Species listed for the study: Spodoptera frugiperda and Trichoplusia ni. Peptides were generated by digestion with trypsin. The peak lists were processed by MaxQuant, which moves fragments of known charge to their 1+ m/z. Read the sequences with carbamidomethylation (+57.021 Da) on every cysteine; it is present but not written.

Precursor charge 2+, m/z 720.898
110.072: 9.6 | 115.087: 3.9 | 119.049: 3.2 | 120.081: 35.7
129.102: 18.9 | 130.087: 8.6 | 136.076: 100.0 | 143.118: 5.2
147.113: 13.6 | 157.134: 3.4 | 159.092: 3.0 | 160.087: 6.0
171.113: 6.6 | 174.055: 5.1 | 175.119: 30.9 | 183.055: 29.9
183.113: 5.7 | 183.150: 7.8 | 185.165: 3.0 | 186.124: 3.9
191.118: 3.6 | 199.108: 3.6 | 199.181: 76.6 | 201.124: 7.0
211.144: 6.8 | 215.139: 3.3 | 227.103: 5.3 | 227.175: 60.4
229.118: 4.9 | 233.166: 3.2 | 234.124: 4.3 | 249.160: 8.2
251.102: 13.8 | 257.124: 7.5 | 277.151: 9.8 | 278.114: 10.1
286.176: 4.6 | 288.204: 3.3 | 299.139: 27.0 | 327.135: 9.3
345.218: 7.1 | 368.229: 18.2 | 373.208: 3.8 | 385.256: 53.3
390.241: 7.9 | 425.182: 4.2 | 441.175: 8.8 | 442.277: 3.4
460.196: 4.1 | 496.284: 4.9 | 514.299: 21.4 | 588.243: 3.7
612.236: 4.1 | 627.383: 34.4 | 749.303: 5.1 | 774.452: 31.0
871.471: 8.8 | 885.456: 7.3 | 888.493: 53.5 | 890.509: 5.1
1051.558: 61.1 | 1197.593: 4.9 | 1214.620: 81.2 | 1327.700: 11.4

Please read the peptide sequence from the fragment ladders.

The 2+ precursor ion, m/z 720.898, has neutral mass 1439.781 Da.

For the y series, read from the C-terminus and start from water plus a proton (19.018):
y1 175.119: +156.101 = R
y2 288.204: +113.085 = L/I
y3 385.256: +97.052 = P
y4 514.299: +129.043 = E
y5 627.383: +113.084 = L/I
y6 774.452: +147.069 = F
y7 888.493: +114.041 = N
y8 1051.558: +163.065 = Y
y9 1214.620: +163.062 = Y
y10 1327.700: +113.080 = L/I
From the end of the y ladder to the whole peptide (MH+): 113.09 = L/I

b series, read from the N-terminus, beginning at a proton (1.007):
b2 227.175: +226.168 = tentatively L/I + L/I
b3 390.241: +163.066 = Y

Peptide matched to the spectrum: ILYYNFIEPLR, computed mass 1439.781 Da. The masses do not tell L from I, so that choice is not read from the ladders.

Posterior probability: 99%
What each peak is: immonium F (120.081); immonium Y (136.076); y1 (175.119); PL-CO internal (183.150); EP-CO internal (199.108); a2 (199.181); PL internal (211.144); EP internal (227.103); b2 (227.175); YN internal (278.114); y2 (288.204); YY-CO internal (299.139); YY internal (327.135); y3-NH3 (368.229); y3 (385.256); b3 (390.241); YNF internal (425.182); YYN internal (441.175); y4-H2O (496.284); y4 (514.299); YYNF internal (588.243); y5 (627.383); y6 (774.452); y7-NH3 (871.471); y7 (888.493); y8 (1051.558); y9-NH3 (1197.593); y9 (1214.620); y10 (1327.700)